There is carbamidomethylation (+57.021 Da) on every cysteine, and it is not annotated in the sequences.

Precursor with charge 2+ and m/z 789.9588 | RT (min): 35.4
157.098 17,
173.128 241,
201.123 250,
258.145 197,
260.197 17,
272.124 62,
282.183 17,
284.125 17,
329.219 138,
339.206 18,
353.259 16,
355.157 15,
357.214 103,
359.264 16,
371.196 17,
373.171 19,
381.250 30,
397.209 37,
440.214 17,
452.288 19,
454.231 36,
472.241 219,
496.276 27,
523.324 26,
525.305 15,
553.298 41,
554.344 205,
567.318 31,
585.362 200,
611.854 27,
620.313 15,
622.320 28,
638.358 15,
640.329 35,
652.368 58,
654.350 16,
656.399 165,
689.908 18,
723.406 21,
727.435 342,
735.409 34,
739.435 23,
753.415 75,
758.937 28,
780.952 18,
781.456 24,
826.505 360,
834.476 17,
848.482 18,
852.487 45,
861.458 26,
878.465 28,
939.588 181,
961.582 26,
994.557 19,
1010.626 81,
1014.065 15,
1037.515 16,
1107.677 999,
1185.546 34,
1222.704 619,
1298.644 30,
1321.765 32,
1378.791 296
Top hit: TVGVDPALVAAPQ(+0.98)VIK - near certain, 98%
PTMs: deamidation on Q13; Calculated mass: 1577.9029 Da; Precursor mass error: +0.1 ppm; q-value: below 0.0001; Protein match: DUF929 domain-containing protein (FEAC_12650, A0A0D8FV04); Residues: 69-84; Observed mass: 1577.903 Da
Fragment annotation: 157.10 [internal VG] | 173.13 [a2] | 201.12 [b2] | 258.15 [b3] | 260.20 [y2] | 272.12 [internal GVD] | 282.18 [internal PAL] | 284.13 [internal DPA] | 329.22 [a4] | 339.21 [b4-H2O] | 357.21 [b4] | 359.26 [y3] | 371.20 [internal VGVD] | 381.25 [internal PALV] | 397.21 [internal DPAL] | 452.29 [internal PALVA] | 454.23 [b5-H2O] | 472.24 [b5] | 523.32 [internal PALVAA] | 554.34 [y11++] | 585.36 [y5] | 611.85 [y12++] | 622.32 [b7-H2O] | 640.33 [b7] | 656.40 [y6] | 689.91 [y14++] | 727.44 [y7] | 735.41 [b8-H2O] | 739.44 [y15++] | 753.42 [b8] | 780.95 [p-H2O++] | 781.46 [p-H2O++ isotope] | 826.51 [y8] | 834.48 [b9-H2O] | 852.49 [b9] | 939.59 [y9] | 994.56 [b11] | 1010.63 [y10] | 1107.68 [y11] | 1222.70 [y12] | 1321.77 [y13] | 1378.79 [y14]

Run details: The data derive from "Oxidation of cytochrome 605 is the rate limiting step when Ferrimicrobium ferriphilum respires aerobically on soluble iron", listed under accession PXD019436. Biological source: Ferrimicrobium acidiphilum DSM 19497. Digestion enzyme: trypsin. Mass spectrometer Orbitrap Fusion, fragmentation HCD.